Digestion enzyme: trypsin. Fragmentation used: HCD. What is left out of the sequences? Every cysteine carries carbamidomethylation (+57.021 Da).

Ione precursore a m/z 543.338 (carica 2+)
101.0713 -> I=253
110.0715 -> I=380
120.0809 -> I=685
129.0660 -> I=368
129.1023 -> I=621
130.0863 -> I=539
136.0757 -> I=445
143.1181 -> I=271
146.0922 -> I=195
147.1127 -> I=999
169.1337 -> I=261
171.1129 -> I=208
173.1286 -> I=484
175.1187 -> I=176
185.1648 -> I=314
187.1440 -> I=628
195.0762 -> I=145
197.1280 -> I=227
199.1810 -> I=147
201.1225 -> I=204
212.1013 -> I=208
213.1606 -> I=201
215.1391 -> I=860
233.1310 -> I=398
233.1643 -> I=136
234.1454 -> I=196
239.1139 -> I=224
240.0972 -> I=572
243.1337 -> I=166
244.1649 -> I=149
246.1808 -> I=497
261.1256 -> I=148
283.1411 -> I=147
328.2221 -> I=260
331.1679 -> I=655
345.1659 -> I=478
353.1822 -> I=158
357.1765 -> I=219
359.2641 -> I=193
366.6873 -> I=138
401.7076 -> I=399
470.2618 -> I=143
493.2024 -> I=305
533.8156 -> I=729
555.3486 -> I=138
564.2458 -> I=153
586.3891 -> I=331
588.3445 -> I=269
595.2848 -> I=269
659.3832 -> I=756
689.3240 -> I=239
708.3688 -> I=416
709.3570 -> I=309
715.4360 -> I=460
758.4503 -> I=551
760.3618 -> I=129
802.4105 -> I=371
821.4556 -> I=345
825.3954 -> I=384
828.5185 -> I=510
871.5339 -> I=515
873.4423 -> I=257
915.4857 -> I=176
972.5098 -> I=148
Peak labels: 175.1187 = y1 +R, 588.3445 = y6, 659.3832 = y7 +A, 758.4503 = y8 +V, 871.5339 = y9 +L, 215.1391 = b2 +TL, 328.2221 = b3 +L, 197.1280 = b2-18, 187.1440 = a2
Matches:
1. TLLVATAVAAR (prob. 0.99)
Molecular formula: C48H88N14O14; Explained intensity: 19%; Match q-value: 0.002; Precursor neutral mass: 1084.661 Da; Peptide ends: one end was not made by the enzyme; Stretches of unproven order: T1-L2, T6-A10